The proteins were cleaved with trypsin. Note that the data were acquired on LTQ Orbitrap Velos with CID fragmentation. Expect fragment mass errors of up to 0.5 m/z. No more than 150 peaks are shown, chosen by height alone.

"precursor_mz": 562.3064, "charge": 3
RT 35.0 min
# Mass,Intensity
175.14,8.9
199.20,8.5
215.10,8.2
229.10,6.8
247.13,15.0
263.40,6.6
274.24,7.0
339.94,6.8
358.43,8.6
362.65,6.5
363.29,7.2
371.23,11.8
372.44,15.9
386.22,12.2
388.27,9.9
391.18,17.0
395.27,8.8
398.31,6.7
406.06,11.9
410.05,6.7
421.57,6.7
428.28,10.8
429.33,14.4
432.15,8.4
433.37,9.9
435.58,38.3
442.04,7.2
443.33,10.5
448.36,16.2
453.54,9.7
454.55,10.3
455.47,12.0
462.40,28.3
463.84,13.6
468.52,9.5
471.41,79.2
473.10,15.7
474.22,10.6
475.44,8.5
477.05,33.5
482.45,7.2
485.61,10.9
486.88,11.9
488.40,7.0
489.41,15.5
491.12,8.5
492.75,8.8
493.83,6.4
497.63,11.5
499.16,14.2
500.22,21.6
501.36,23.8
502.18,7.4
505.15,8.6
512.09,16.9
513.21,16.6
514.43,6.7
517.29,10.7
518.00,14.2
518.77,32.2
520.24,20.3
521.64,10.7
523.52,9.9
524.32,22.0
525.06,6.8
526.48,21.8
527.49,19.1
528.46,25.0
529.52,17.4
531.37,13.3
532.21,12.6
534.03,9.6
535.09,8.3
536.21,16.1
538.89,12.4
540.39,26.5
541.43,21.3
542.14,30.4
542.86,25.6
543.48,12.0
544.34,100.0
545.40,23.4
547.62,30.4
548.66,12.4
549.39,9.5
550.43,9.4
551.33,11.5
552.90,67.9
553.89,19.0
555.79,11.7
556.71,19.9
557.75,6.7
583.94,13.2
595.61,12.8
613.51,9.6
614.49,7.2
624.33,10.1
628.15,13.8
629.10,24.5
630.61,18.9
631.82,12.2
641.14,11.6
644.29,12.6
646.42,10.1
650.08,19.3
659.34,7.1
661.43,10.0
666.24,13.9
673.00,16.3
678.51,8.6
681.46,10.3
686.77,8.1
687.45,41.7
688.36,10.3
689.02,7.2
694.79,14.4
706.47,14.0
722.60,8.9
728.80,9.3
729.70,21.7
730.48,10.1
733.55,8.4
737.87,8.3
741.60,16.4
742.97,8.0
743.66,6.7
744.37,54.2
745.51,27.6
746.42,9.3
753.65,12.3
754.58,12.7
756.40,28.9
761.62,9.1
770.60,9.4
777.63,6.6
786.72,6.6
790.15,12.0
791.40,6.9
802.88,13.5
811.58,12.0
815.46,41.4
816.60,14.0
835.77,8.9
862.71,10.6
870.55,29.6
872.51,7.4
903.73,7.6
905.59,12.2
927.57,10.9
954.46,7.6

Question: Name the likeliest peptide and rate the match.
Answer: VKREDLEAGGENLVR
Probability correct: 99%

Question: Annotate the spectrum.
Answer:
175.14: y1
274.24: y2
501.36: y4
687.45: y6
744.37: y7
815.46: y8
870.55: b7
435.58: b7 2+
471.41: b8 2+
528.46: b10 2+
650.08: b12 2+
706.47: b13 2+
502.18: y4 isotope
688.36: y6 isotope
745.51: y7 isotope
816.60: y8 isotope